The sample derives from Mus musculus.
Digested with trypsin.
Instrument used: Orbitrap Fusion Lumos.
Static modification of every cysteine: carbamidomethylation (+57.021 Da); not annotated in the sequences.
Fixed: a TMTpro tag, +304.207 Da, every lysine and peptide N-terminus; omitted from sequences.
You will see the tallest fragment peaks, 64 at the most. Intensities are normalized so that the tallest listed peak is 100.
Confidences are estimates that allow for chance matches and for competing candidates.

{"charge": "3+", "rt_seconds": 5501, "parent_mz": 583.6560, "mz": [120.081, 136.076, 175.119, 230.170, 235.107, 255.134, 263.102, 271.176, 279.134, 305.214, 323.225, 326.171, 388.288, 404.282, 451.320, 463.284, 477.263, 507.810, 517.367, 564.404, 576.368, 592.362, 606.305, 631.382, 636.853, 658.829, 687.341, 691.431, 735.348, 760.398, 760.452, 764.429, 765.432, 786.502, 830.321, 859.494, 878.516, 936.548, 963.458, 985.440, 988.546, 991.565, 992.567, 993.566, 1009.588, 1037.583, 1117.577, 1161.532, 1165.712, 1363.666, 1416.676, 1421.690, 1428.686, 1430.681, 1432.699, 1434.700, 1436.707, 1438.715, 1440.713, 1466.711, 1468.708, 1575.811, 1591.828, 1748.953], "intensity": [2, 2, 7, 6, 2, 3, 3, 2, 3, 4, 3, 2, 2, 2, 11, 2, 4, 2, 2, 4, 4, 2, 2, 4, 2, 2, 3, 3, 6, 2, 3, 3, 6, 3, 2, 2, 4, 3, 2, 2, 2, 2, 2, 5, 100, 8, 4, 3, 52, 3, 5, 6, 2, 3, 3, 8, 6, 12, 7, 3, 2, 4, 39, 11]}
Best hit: GDEELDSLIK with a sodium ion in place of a proton (+21.982 Da); the site is not settled, probability 0.40
Observed mass: 1747.946 Da
Peaks accounted for: cleaved tag = 305.214, y(1) = 451.320, b(2) = 477.263, y(6)++ = 507.810, y(2) = 564.404, b(3) = 606.305, y(8)++ = 636.853, b(4) = 735.348, b(6) = 985.440, precursor = 1748.953